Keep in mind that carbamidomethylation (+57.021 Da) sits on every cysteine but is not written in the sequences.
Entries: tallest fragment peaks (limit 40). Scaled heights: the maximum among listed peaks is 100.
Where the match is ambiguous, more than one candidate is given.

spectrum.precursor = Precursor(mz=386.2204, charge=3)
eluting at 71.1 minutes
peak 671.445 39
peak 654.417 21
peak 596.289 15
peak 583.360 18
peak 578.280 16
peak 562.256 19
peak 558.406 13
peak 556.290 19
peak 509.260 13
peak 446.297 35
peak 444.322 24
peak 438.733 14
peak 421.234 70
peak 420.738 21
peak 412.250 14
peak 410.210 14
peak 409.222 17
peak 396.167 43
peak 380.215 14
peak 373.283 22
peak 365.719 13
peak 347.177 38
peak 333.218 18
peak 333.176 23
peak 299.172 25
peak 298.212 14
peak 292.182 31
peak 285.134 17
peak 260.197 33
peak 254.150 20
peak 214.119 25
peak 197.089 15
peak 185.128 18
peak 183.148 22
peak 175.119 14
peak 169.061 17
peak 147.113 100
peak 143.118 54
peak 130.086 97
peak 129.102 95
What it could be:
#1 QGLQFHLSVK [0.99]
PTMs: none | Calculated mass: 1155.6400 Da | Cleavages seen: 6 of 9 | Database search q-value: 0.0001 | Protein match: Dihydrolipoyl dehydrogenase (odhL, Q1LLP9) | Organism: Cupriavidus metallidurans | Residues whose order the peaks leave open: Q1-L3, S8-V9
Ions assigned: 147.11 -> y1, 333.22 -> y3, 446.30 -> y4, 583.36 -> y5, 292.18 -> y5++, 365.72 -> y6++, 299.17 -> b3, 129.10 -> y1-H2O, 130.09 -> y1-NH3, 420.74 -> y7-H2O++, 421.23 -> y7-NH3++, 169.06 -> b2-NH3, 409.22 -> b4-H2O, 410.21 -> b4-NH3, 556.29 -> b5-H2O, 347.18 -> b6-H2O++, 380.22 -> parent-H2O+++, 285.13 -> int(FH)

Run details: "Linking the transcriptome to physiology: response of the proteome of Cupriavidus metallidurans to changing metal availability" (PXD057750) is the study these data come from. Origin (species): Cupriavidus metallidurans CH34. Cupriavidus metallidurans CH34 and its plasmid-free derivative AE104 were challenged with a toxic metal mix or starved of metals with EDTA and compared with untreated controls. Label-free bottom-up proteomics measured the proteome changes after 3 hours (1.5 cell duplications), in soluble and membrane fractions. Sample details: medium: Tris-buffered mineral salt medium with sodium gluconate. Digestion: trypsin. The instrument in this experiment was Orbitrap Exploris 480; ions were fragmented by HCD.